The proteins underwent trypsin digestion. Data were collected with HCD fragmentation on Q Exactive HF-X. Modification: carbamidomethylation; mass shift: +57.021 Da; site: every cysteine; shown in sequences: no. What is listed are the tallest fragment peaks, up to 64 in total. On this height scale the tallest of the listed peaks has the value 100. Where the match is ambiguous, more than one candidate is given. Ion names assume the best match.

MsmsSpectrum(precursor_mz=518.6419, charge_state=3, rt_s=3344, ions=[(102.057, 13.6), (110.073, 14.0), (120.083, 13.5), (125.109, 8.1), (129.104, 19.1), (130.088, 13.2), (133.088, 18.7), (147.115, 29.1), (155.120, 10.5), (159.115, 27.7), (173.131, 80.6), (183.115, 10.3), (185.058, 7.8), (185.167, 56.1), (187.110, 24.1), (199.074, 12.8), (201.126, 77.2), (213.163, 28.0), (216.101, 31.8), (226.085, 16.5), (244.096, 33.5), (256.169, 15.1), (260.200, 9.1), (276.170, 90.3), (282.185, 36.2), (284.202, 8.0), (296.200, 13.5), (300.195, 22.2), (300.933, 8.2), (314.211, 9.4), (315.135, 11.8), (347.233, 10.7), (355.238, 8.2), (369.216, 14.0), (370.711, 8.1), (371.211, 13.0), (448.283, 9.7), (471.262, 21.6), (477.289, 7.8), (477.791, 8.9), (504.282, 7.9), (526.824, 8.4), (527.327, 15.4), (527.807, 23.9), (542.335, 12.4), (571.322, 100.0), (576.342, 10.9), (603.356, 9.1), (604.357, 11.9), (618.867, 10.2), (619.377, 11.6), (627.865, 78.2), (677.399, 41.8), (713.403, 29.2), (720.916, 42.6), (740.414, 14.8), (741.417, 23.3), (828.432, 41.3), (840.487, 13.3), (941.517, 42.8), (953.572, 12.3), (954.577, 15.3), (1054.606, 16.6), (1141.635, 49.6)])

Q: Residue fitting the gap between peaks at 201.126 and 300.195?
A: It works out to 99.069, which fits valine (V) (residue mass 99.068).

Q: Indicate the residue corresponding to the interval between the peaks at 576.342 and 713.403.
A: A gap of 137.061 fits histidine (H), residue mass 137.059.

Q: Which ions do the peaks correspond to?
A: y1 = 147.115 | y2 = 260.200 | y3 = 347.233 | y4 = 448.283 | y5 = 576.342 | y6 = 713.403 | y7 = 828.432 | y8 = 941.517 | y8^2 = 471.262 | y9 = 1054.606 | y9^2 = 527.807 | y10 = 1141.635 | y10^2 = 571.322 | y11^2 = 627.865 | y12^2 = 677.399 | y13^2 = 720.916 | b2 = 201.126 | b3 = 300.195 | y1-18 = 129.104 | y1-17 = 130.088 | b2-18 = 183.115 | b3-18 = 282.185 | a2 = 173.131 | int. SV-28 = 159.115 | int. VI-28 = 185.167 | int. SV = 187.110 | int. VI = 213.163 | int. ISL-18 = 296.200 | int. ISL = 314.211 | H immonium = 110.073

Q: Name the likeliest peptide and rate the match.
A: LSVISLLDHQTSLK
P(correct): 0.99
Alternative assignments: none

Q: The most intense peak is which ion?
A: m/z 571.322 represents y10^2, namely the last 10 residues (SLLDHQTSLK), charge 2+.

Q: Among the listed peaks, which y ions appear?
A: y1, y2, y3, y4, y5, y6, y7, y8, y9, y10, y11, y12 and y13.

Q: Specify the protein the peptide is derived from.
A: Hydroxymethylglutaryl-CoA synthase (CKN69_05820, A0A2R8A2H4, Carnobacterium divergens), residues 283 to 296 (other genes whose proteins hold it: 1).

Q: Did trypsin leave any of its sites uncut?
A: Count: 0.